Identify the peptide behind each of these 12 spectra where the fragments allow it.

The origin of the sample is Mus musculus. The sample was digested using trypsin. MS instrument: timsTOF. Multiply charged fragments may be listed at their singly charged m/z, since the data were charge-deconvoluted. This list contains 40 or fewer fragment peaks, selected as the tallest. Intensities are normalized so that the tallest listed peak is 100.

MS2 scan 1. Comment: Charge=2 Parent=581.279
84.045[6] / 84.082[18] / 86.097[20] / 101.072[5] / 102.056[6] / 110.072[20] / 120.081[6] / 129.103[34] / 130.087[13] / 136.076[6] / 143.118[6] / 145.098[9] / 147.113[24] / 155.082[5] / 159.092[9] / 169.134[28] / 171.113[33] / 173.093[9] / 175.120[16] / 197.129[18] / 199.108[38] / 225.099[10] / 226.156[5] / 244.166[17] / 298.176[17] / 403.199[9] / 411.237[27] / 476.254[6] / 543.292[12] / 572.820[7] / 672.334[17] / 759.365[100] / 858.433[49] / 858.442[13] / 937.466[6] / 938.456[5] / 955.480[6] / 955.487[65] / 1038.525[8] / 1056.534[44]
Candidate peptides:
1. SLMASDGQQPK [90%]
Peaks accounted for:
y1 147.11
y2 244.17
y6 672.33
y7 759.37
b4 403.20
y1-H2O 129.10
y1-NH3 130.09
y2-H2O 226.16
immonium Q-NH3 84.05
immonium K-NH3 84.08
immonium L/I 86.10
immonium Q 101.07

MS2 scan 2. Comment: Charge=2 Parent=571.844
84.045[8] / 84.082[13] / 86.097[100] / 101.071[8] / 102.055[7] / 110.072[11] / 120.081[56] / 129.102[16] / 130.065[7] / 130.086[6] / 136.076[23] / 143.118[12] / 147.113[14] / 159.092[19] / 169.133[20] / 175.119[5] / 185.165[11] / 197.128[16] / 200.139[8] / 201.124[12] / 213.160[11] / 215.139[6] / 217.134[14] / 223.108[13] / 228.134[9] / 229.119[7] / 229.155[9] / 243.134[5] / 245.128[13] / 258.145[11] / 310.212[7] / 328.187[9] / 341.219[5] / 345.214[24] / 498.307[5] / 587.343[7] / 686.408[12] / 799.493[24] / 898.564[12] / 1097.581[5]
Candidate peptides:
1. FPVLVIEPTK [99%]
Peaks accounted for:
y1 147.11
y3 345.21
y5 587.34
y6 686.41
y7 799.49
y8 898.56
y9++ 498.31
b2 245.13
y1-H2O 129.10
y1-NH3 130.09
y3-NH3 328.19
a2 217.13
int(PV-CO) 169.13
int(VL-CO) 185.17
int(PV) 197.13
int(VL) 213.16
int(IE-CO) 215.14
int(IE) 243.13
int(PVL) 310.21
immonium E-H2O 84.05
immonium K-NH3 84.08
immonium L/I 86.10
immonium E 102.06
immonium F 120.08

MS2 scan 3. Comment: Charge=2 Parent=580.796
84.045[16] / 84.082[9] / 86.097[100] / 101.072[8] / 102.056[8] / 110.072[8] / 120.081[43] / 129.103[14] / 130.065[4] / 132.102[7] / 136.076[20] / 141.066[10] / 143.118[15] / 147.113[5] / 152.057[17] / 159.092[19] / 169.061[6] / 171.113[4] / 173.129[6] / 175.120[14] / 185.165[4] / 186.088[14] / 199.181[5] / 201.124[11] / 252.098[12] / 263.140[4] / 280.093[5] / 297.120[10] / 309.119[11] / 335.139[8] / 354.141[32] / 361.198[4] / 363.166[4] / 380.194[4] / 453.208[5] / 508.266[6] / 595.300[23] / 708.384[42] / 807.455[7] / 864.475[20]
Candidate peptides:
1. TDHLVHPEGR [75%]
2. TDHVLHPEGR [10%]
Two adjacent residues could be the other way round.
Peaks accounted for for the first candidate:
y1 175.12
y5 595.30
y7 807.46
b3 354.14
immonium E-H2O 84.05
immonium L/I 86.10
immonium E 102.06
immonium H 110.07

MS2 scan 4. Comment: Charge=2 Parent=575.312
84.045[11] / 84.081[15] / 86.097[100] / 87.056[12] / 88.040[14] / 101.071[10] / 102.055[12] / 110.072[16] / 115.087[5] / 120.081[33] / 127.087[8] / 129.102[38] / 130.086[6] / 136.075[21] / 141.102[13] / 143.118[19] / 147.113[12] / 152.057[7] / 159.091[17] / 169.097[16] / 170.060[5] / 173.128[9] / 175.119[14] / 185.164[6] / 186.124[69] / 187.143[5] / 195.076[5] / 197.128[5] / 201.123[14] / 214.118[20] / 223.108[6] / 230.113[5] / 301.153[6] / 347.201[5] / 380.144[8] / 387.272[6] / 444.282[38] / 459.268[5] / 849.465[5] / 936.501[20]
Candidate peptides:
1. NVSYEIPSLK [90%]
Peaks accounted for:
y1 147.11
y4 444.28
y7 849.47
y8 936.50
b2 214.12
b3 301.15
y1-H2O 129.10
y1-NH3 130.09
a1 87.06
a2 186.12
int(SL-CO) 173.13
int(SL) 201.12
int(SYE) 380.14
immonium E-H2O 84.05
immonium K-NH3 84.08
immonium L/I 86.10
immonium E 102.06
immonium Y 136.08

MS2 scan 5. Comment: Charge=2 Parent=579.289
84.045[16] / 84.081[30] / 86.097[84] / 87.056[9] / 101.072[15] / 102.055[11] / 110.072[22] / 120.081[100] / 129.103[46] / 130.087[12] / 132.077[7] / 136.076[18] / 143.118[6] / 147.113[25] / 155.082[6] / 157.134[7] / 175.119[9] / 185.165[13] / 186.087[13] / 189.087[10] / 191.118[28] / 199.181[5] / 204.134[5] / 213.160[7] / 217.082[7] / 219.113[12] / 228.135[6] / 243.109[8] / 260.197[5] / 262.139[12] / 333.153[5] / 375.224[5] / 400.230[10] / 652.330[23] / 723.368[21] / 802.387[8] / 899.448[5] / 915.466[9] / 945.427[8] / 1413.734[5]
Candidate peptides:
1. NQLC[+57.0215]EIPQR [98%]
Peaks accounted for:
y1 175.12
y3 400.23
y6 802.39
y7 915.47
b2 243.11
a1 87.06
immonium E-H2O 84.05
immonium L/I 86.10
immonium Q 101.07
immonium E 102.06

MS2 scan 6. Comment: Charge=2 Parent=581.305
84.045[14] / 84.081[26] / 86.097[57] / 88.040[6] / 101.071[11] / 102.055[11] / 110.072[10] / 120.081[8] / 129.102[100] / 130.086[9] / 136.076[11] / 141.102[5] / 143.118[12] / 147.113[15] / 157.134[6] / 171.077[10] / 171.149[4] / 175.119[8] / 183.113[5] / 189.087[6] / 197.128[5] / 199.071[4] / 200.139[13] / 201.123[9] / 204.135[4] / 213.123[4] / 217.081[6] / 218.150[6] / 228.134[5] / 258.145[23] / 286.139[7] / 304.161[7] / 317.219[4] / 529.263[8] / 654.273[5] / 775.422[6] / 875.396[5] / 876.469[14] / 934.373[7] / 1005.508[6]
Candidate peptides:
1. GLSEKGSGRDR [90%]
Peaks accounted for:
y1 175.12
y7 775.42
b3 258.15
a2 143.12
immonium E-H2O 84.05
immonium K-NH3 84.08
immonium L/I 86.10
immonium D 88.04
immonium E 102.06

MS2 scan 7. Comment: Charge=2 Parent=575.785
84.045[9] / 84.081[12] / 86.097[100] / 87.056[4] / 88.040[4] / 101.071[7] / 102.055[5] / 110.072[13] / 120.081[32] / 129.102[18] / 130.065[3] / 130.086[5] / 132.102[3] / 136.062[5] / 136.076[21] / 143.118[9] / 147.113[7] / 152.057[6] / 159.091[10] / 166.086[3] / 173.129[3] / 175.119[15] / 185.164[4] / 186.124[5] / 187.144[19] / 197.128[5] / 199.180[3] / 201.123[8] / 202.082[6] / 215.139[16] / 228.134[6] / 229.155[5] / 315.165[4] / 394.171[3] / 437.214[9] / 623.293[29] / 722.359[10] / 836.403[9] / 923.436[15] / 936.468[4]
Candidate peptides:
1. GGLSNVWFDR [99%]
Peaks accounted for:
y1 175.12
y3 437.21
y4 623.29
y5 722.36
y6 836.40
y7 923.44
b3 228.13
b4 315.17
a2 87.06
int(LS-CO) 173.13
int(LS) 201.12
int(SN) 202.08
immonium L/I 86.10
immonium D 88.04
immonium F 120.08
immonium W 159.09

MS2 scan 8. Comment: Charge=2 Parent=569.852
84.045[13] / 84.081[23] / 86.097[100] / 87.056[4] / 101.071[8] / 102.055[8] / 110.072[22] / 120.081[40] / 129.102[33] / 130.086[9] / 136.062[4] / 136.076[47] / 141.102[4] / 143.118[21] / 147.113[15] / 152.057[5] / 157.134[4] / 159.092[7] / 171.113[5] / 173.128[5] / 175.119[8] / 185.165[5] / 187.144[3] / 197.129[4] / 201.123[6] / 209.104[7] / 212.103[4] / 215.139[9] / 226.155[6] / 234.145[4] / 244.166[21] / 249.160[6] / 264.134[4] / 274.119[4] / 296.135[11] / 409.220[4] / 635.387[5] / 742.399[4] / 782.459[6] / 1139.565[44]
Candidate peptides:
1. SLRQISPIPK [90%]
Peaks accounted for:
y1 147.11
y2 244.17
b2 201.12
b7 782.46
y1-H2O 129.10
y1-NH3 130.09
y2-H2O 226.16
a2 173.13
immonium Q-NH3 84.05
immonium K-NH3 84.08
immonium L/I 86.10
immonium Q 101.07

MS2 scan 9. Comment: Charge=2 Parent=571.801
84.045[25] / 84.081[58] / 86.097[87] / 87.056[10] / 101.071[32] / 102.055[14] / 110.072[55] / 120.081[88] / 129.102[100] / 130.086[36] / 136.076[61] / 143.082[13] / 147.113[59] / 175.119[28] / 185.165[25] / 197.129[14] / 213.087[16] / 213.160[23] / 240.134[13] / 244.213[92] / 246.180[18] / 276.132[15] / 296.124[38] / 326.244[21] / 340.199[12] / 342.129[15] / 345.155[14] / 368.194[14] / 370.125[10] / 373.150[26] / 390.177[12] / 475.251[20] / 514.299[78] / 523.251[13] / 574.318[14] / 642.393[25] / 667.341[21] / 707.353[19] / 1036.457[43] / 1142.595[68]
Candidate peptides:
1. [-17.0265]-QNFQKPGNVK [99%]
Peaks accounted for:
y1 147.11
y2 246.18
y5 514.30
y6 642.39
b3 373.15
y1-H2O 129.10
y1-NH3 130.09
a1 84.05
a3 345.16
parent 1142.60
int(PGNV) 368.19
int(NFQ) 390.18
immonium K-NH3 84.08
immonium N 87.06
immonium Q 101.07
immonium F 120.08

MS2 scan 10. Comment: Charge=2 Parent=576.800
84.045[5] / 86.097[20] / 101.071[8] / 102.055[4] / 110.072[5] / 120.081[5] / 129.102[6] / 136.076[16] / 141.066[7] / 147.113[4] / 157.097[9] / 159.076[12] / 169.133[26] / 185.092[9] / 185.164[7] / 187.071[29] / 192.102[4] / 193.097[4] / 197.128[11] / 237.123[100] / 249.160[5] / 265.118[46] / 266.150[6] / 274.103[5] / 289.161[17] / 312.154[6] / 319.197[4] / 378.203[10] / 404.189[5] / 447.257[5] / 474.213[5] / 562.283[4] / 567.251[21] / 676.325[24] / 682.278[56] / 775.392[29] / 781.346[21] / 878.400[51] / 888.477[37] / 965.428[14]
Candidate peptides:
1. TYLVNDQATK [99%]
Peaks accounted for:
y1 147.11
y3 319.20
y4 447.26
y5 562.28
y6 676.33
y7 775.39
y8 888.48
b2 265.12
b3 378.20
y1-H2O 129.10
a2 237.12
immonium Q-NH3 84.05
immonium L/I 86.10
immonium Q 101.07
immonium Y 136.08

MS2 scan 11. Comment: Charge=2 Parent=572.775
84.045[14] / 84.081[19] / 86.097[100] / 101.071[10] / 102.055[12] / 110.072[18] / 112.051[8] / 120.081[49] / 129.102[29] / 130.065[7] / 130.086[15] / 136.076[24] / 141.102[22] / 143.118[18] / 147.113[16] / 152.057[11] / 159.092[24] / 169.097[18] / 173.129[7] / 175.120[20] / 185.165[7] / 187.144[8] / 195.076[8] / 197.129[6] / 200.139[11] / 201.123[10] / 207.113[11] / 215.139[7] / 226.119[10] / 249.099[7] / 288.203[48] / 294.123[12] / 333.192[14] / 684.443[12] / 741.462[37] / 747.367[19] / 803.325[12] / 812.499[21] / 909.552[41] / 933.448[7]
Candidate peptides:
1. NPWGEVEWK [90%]
Peaks accounted for:
y1 147.11
y2 333.19
y6 747.37
y7 933.45
y1-H2O 129.10
y1-NH3 130.09
b2-NH3 195.08
immonium E-H2O 84.05
immonium K-NH3 84.08
immonium E 102.06
immonium W 159.09

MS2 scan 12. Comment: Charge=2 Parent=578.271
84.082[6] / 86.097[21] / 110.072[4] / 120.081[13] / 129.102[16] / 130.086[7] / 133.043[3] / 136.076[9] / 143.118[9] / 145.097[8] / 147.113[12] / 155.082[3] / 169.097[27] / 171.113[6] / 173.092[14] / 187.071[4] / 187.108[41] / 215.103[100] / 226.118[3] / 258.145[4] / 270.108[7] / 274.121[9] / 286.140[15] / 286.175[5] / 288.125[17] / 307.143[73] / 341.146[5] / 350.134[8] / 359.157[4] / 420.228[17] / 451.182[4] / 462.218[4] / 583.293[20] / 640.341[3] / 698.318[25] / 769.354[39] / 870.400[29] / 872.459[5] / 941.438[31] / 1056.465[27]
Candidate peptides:
1. VDATADYIC[+57.0215]K [99%]
Peaks accounted for:
y1 147.11
y2 307.14
y3 420.23
y4 583.29
y5 698.32
y6 769.35
y7 870.40
y8 941.44
y9 1056.47
b2 215.10
b3 286.14
y1-H2O 129.10
y1-NH3 130.09
y5-NH3++ 341.15
y8-H2O++ 462.22
a2 187.11
a3 258.15
int(AT-CO) 145.10
int(AT-H2O) 155.08
int(AT) 173.09
int(DA) 187.07
int(IC[+57.0215]) 274.12
int(ADY) 350.13
int(DATA) 359.16
int(TADY) 451.18
immonium K-NH3 84.08
immonium L/I 86.10
immonium C(cam) 133.04
immonium Y 136.08